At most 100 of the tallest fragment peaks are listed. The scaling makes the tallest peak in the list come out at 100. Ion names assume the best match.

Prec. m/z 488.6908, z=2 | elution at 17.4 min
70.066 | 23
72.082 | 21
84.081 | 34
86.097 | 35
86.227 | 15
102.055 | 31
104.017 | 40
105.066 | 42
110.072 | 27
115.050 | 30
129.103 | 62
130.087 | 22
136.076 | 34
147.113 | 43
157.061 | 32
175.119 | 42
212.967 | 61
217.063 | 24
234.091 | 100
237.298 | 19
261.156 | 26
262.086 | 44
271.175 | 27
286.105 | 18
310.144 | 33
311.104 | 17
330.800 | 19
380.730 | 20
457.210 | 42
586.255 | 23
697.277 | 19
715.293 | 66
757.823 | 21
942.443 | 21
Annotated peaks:
m/z 147.113: y1
m/z 310.144: y2
m/z 457.210: y3
m/z 586.255: y4
m/z 715.293: y5
m/z 262.086: b2
m/z 129.103: y1-H2O
m/z 130.087: y1-NH3
m/z 234.091: a2
m/z 84.081: imm(K-NH3)
m/z 102.055: imm(E)
Top candidate: SC[+71.0371]EEFM[+31.9898]K
Reliability: fairly confident
Elemental formula: C39H61N9O16S2
Calculated monoisotopic mass: 975.3678 Da
Precursor mass error: -0.7 ppm
Matched intensity: 44%
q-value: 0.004
From protein: Calbindin (CALB1, P04467)
Species: Bos taurus
Precursor neutral mass: 975.367 Da
Order taken from the database: S1-C2

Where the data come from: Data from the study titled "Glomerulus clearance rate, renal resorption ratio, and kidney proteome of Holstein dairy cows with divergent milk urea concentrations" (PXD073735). The biological material was derived from Bos taurus. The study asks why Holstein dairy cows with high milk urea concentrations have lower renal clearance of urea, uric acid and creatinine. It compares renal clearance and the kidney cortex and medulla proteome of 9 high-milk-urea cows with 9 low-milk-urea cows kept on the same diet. Protein cleavage by trypsin. The instrument was Q Exactive HF.